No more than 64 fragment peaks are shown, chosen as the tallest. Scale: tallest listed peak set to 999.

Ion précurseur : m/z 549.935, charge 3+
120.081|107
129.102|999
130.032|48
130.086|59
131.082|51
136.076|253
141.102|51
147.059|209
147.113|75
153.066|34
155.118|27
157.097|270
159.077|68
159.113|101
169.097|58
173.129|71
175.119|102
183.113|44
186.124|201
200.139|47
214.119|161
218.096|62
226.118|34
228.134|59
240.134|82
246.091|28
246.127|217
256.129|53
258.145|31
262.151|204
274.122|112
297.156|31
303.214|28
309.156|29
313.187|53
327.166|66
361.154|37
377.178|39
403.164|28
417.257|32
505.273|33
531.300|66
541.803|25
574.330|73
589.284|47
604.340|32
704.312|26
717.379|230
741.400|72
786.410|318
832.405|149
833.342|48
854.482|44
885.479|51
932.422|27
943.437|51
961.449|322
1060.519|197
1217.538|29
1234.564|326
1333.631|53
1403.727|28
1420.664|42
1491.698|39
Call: GVASVC[+71.0371]VEDWNNRK (90%)
Molecular formula: C69H110N22O23S | Calculated mass: 1646.7835 Da | Matched intensity: 57% | Cleavages seen: 12 of 13 | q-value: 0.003
Ion assignments:
120.081|107 unassigned
129.102|999 a2+
130.032|48 unassigned
130.086|59 y1-NH3+
131.082|51 internal AS-CO
136.076|253 unassigned
141.102|51 unassigned
147.059|209 unassigned
147.113|75 y1+
153.066|34 unassigned
155.118|27 unassigned
157.097|270 b2+
159.077|68 internal AS
159.113|101 unassigned
169.097|58 unassigned
173.129|71 unassigned
175.119|102 unassigned
183.113|44 unassigned
186.124|201 unassigned
200.139|47 a3+
214.119|161 unassigned
218.096|62 unassigned
226.118|34 unassigned
228.134|59 b3+
240.134|82 internal VAS-H2O
246.091|28 unassigned
246.127|217 internal VC[+71.0371]-CO
256.129|53 unassigned
258.145|31 internal VAS
262.151|204 unassigned
274.122|112 internal VC[+71.0371]
297.156|31 b4-H2O+
303.214|28 y2+
309.156|29 unassigned
313.187|53 unassigned
327.166|66 unassigned
361.154|37 internal SVC[+71.0371]
377.178|39 unassigned
403.164|28 internal C[+71.0371]VE
417.257|32 y3+
505.273|33 unassigned
531.300|66 y4+
541.803|25 unassigned
574.330|73 unassigned
589.284|47 unassigned
604.340|32 unassigned
704.312|26 unassigned
717.379|230 y5+
741.400|72 unassigned
786.410|318 unassigned
832.405|149 y6+
833.342|48 unassigned
854.482|44 unassigned
885.479|51 unassigned
932.422|27 unassigned
943.437|51 y7-H2O+
961.449|322 y7+
1060.519|197 y8+
1217.538|29 y9-NH3+
1234.564|326 y9+
1333.631|53 y10+
1403.727|28 unassigned
1420.664|42 y11+
1491.698|39 y12+

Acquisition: The enzyme used for digestion was trypsin. The measurements were made on Q Exactive.